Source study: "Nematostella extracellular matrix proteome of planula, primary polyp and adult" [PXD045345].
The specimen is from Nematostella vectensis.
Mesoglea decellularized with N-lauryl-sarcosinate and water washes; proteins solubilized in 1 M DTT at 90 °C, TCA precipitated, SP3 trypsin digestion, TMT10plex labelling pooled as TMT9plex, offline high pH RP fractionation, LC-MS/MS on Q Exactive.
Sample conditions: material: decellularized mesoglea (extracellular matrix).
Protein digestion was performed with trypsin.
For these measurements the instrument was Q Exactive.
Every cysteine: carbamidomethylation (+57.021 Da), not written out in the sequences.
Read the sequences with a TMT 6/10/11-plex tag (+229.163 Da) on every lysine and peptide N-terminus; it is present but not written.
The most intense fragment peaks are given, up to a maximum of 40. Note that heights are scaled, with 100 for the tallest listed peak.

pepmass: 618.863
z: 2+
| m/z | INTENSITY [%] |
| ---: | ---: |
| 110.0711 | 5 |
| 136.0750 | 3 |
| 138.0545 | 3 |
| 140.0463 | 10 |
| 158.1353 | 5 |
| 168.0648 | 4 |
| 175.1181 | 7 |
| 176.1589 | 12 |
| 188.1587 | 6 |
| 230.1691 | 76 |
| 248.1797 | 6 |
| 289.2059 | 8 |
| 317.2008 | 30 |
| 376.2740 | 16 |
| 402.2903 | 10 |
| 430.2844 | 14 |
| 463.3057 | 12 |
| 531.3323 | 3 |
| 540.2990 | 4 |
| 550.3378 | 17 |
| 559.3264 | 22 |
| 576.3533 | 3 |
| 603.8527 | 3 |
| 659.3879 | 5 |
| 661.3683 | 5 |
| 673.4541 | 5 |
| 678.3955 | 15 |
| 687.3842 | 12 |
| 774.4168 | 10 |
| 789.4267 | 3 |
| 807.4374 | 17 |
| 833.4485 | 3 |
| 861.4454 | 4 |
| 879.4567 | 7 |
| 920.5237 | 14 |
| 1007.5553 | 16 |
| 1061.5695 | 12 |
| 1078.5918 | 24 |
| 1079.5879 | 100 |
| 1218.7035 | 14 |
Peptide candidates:
1) SIEQSSK	99%
Chemical formula: C47[13C]8H95N11[15N]2O18
Monoisotopic mass: 1235.7127 Da
Bonds covered: 6 of 6
Source protein: sn-1-specific diacylglycerol lipase (NEMVEDRAFT_v1g93878, A7RUI5)
Species: Nematostella vectensis
Measured neutral mass: 1235.711 Da
Order taken from the database: none
Fragment annotation:
* 230.1691 = tag ion
* 289.2059 = a1+
* 317.2008 = b1+
* 376.2740 = y1+
* 402.2903 = a2+
* 430.2844 = b2+
* 463.3057 = y2+
* 531.3323 = a3+
* 550.3378 = y3+
* 559.3264 = b3+
* 659.3879 = a4+
* 661.3683 = y4-NH3+
* 678.3955 = y4+
* 687.3842 = b4+
* 774.4168 = b5+
* 789.4267 = y5-H2O+
* 807.4374 = y5+
* 833.4485 = a6+
* 861.4454 = b6+
* 920.5237 = y6+